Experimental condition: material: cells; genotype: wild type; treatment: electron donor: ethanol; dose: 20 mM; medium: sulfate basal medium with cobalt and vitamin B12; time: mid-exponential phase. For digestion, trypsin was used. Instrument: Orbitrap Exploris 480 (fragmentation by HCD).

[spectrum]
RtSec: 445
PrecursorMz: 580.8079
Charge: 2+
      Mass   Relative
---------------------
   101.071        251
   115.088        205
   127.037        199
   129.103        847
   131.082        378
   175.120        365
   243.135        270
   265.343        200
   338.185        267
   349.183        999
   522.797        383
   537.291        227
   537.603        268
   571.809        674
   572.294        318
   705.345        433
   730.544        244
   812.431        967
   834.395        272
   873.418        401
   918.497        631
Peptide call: LGREGAIDSSR
How sure: 90%
Formula: C46H81N17O18; Bond coverage: 4 of 10; Order taken from the database: L1-R3, G5-D8
Matched peaks: y(3) 349.183; b(8) 812.431; parent-H2O²⁺ 571.809; y(7) 705.345; y(1) 175.120; parent-NH3²⁺ 572.294; y(8) 834.395